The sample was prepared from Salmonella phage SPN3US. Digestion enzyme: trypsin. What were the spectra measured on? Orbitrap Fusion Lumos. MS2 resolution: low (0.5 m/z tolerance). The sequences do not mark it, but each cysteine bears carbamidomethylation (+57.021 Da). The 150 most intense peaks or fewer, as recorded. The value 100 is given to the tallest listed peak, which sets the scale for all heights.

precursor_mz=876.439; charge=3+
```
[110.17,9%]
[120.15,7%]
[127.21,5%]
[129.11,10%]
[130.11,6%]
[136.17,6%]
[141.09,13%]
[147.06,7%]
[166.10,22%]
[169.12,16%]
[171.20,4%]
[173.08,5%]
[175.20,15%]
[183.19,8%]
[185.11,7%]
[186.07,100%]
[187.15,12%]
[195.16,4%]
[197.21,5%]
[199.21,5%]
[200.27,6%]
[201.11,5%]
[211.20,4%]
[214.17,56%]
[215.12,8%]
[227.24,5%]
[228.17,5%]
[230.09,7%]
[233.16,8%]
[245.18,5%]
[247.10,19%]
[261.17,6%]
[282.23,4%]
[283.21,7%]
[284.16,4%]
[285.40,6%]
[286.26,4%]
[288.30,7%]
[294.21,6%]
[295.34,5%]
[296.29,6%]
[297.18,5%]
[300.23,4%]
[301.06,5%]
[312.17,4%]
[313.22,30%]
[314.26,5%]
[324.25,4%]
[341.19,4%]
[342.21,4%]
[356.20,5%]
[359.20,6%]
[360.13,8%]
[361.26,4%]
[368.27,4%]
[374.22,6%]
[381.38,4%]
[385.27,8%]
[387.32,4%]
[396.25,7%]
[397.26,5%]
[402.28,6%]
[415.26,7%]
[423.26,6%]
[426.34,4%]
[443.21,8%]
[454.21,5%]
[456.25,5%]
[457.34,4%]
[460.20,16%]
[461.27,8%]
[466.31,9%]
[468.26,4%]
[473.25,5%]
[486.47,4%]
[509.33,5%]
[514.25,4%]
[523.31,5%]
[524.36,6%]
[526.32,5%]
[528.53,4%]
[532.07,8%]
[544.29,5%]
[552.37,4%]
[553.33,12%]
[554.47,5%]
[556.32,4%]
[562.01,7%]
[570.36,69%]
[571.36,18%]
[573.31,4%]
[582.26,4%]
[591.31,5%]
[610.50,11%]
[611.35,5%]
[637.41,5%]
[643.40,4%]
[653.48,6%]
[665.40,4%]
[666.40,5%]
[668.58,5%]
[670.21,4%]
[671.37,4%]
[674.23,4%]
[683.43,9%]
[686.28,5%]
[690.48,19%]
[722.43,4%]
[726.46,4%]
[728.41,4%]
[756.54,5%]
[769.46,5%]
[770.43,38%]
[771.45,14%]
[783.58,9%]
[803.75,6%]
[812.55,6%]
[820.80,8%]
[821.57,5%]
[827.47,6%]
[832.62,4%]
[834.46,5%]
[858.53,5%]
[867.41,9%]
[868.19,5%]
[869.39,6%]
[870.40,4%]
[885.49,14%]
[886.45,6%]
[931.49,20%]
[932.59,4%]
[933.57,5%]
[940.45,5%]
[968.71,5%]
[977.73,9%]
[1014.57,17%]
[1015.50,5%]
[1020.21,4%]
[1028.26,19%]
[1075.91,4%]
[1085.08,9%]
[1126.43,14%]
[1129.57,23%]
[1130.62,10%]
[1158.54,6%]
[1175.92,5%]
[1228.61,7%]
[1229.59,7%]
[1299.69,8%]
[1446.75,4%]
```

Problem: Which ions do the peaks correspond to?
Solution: 175.20 -> y1 +R, 288.30 -> y2 +L, 402.28 -> y3 +N, 473.25 -> y4 +A, 570.36 -> y5 +P, 683.43 -> y6 +L, 770.43 -> y7 +S, 885.49 -> y8 +D, 1014.57 -> y9 +E, 1129.57 -> y10 +D, 1228.61 -> y11 +V, 1299.69 -> y12 +A, 1446.75 -> y13 +F, 820.80 -> y15++ +HG, 977.73 -> y18++ +AQN, 1028.26 -> y19++ +T, 214.17 -> b2 +NV, 313.22 -> b3 +V, 460.20 -> b4 +M(+15.99), 573.31 -> b5 +I, 552.37 -> y5-H2O, 553.33 -> y5-NH3, 867.41 -> y8-H2O, 728.41 -> b7-NH3, 186.07 -> a2, 443.21 -> b4-NH3 or y8++, 110.17 -> immonium H, 120.15 -> immonium F, 554.47 -> y5-NH3 iso1, 571.36 -> y5 iso1, 771.45 -> y7 iso1, 886.45 -> y8 iso1, 1015.50 -> y9 iso1, 1130.62 -> y10 iso1, 1229.59 -> y11 iso1

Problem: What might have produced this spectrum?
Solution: NVVM(+15.99)ITAQNHGFAVDEDSLPANLR (0.99)

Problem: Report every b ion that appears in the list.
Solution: b2, b3, b4 and b5.

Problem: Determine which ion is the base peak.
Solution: At m/z 186.07: a2, corresponding to the first 2 residues (NV), charge 1+, minus CO.

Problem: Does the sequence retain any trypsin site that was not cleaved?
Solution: There are none.

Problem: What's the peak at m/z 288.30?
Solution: The peak at m/z 288.30 is assigned to y2, which represents the last 2 residues (LR), charge 1+.